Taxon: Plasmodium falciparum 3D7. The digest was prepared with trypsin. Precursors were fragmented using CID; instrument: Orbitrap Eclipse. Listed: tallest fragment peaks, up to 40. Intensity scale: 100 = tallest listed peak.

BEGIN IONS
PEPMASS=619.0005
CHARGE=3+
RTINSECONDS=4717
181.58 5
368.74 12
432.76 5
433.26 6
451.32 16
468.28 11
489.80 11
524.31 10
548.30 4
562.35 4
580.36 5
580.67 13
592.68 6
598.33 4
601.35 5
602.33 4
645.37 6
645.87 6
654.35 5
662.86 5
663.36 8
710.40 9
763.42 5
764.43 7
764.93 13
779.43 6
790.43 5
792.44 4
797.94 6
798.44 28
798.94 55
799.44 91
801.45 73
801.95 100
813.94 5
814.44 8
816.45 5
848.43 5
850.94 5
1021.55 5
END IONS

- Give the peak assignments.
  y1 = 451.32, y2 = 580.36, y3^2 = 368.74, y5^2 = 489.80, b1 = 468.28, b3 = 710.40, y2-18 = 562.35, y6-98^2 = 524.31, y8-98^2 = 645.37, b4-98 = 779.43, b6-98 = 1021.55, y8-98^2 isotope = 645.87

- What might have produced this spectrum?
  [TMTpro]-YIES[Phospho]LEREK[TMTpro]
How sure: firm
Alternatives: n/a

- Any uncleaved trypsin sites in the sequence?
  1 in total, after R7.